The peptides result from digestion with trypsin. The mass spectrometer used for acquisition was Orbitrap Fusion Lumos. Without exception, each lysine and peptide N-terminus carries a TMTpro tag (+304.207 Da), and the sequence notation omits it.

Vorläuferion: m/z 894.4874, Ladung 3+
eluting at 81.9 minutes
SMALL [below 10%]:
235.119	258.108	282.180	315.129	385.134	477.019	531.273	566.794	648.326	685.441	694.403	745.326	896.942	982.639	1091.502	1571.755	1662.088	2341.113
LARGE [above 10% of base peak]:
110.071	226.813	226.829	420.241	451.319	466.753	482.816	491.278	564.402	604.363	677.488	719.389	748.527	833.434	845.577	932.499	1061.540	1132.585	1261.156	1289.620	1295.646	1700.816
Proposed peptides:
  DAIN(deam)NVEAYFEQHPALLK (98%)
Calculated mass: 2680.4358 Da | Matched intensity: 63% | Backbone bonds with an ion: 16 of 17 | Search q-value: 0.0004 | Order taken from the database: F10-E11
Ion assignments:
immonium H: 110.071
int HP: 235.119
int EQ: 258.108
int PAL: 282.180
b1: 420.241
y1: 451.319
b2: 491.278
y2: 564.402
b3: 604.363
y3: 677.488
b4: 719.389
y4: 748.527
b5: 833.434
y5: 845.577
b6: 932.499
y6: 982.639
b7: 1061.540
b8: 1132.585
b9: 1295.646
b11: 1571.755